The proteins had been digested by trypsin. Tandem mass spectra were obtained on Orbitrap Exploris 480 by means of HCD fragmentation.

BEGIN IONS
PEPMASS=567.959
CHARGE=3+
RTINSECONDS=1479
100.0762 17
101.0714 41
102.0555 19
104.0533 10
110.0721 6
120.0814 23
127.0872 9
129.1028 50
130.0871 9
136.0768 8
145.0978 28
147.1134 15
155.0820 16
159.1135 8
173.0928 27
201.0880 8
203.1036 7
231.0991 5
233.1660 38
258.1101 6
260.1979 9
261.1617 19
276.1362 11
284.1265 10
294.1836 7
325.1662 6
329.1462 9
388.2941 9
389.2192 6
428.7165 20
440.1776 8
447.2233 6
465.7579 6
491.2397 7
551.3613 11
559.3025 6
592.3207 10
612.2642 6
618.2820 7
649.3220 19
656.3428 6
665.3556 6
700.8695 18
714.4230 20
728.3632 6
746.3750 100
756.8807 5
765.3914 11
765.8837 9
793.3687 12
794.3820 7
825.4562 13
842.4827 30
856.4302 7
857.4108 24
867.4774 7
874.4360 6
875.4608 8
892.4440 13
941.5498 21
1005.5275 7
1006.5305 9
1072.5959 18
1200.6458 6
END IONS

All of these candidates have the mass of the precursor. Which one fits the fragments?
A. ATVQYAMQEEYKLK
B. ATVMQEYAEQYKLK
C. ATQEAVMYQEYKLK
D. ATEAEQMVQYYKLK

ATEAEQMVQYYKLK, candidate D. Series b and y, matched ions: 6 for A, 6 for B, 6 for C and 13 for D.

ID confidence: firm, 99%
Fragment assignments: 129.1028 y1-H2O, 101.0714 imm Q, 842.4827 y6, 145.0978 a2, 173.0928 b2, 941.5498 y7, 714.4230 y5, 102.0555 imm E, 1072.5959 y8, 700.8695 y11++, 155.0820 b2-H2O, 147.1134 y1, 825.4562 y6-NH3, 551.3613 y4, 765.3914 y12++, 592.3207 y9-NH3++, 104.0533 imm M, 284.1265 b3-H2O, 260.1979 y2, 388.2941 y3, 329.1462 int(AEQ), 130.0871 y1-NH3, 136.0768 imm Y, 1200.6458 y9, 656.3428 y10-H2O++, 612.2642 b6-H2O, 665.3556 y10++, 756.8807 y12-NH3++
Apparently also in the isolation window: LFQPPEEFK/2 at m/z 567.80, with 261.1617 b2, 294.1836 y2, 389.2192 b3, 649.3220 y5, 746.3750 y6, 874.4360 y7